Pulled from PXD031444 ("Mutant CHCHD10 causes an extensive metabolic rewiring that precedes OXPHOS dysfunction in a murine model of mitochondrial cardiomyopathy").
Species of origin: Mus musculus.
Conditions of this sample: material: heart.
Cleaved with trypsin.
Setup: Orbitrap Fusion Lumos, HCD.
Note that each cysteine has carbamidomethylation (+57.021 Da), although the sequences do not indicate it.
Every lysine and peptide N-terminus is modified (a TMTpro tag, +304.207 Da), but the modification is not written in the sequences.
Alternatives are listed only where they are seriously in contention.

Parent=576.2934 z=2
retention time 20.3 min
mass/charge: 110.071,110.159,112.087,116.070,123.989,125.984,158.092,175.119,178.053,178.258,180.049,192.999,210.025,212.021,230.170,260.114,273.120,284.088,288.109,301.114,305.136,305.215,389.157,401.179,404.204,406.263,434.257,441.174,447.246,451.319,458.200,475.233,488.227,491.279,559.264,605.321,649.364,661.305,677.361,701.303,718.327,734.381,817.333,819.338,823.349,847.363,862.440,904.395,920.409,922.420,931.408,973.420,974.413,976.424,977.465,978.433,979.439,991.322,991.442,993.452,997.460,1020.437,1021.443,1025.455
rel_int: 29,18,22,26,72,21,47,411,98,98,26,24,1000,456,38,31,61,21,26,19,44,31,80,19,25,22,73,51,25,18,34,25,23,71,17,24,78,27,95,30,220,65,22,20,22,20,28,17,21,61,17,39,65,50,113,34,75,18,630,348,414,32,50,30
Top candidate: EGWGQDR
How sure: 99%
Not ruled out: none found
Elemental formula: C43[13C]7H75N13[15N]2O16
Monoisotopic mass: 1150.5692 Da
Bonds covered: 6 of 6
Protein match: Microtubule-associated protein tau (Mapt, P10637)
Residues: 179-185
Neutral mass: 1150.572 Da
Order not shown by the fragments: none
Marked peaks:
175.12: y1
718.33: y6
977.47: b6
677.36: b3
649.36: a3
434.26: b1
491.28: b2
734.38: b4
273.12: y2-NH3
158.09: y1-NH3
458.20: y4-NH3
305.22: whole tag
701.30: y6-NH3
862.44: b5
661.31: y5
406.26: a1
112.09: immonium R-NH3
301.11: internal GQD
401.18: y3-NH3